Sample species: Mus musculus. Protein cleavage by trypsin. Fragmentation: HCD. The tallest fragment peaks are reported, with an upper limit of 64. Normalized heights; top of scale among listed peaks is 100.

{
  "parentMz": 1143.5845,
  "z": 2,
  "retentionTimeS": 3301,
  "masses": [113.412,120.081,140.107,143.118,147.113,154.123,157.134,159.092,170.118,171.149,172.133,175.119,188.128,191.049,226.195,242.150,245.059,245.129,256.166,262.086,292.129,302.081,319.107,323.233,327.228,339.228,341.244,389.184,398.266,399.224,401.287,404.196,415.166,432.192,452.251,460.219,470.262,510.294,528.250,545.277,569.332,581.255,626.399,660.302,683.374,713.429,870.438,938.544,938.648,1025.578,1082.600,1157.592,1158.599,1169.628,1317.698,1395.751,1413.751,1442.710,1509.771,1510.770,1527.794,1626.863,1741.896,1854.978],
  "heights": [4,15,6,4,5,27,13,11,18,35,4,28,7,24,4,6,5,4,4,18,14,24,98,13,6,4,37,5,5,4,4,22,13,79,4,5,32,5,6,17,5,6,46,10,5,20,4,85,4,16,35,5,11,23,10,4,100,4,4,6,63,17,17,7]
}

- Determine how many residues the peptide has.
  21 amino acid residues.

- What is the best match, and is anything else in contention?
  * (carb)-M(ox)AGILDVNPFSGSPQSPQLIR: high, 90%

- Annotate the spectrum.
  y1 175.119 | y3 401.287 | y5 626.399 | y6 713.429 | y8 938.544 | y9 1025.578 | y10 1082.600 | y11 1169.628 | y13 1413.751 | y14 1527.794 | y15 1626.863 | y16 1741.896 | y17 1854.978 | b1 191.049 | b2 262.086 | b3 319.107 | b4 432.192 | b5 545.277 | b6 660.302 | y13-H2O 1395.751 | y14-H2O 1509.771 | y14-NH3 1510.770 | a4 404.196 | QL internal 242.150 | PF internal 245.129 | FSG internal 292.129 | PFSG internal 389.184 | GILD internal 399.224 | immonium F 120.081

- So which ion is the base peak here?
  The peak at m/z 1413.751 is assigned to y13, which represents the last 13 residues (PFSGSPQSPQLIR), charge 1+.

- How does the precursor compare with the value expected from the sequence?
  Against the calculated m/z of 1143.5810, the error is +3.1 ppm.

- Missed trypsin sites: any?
  No, none.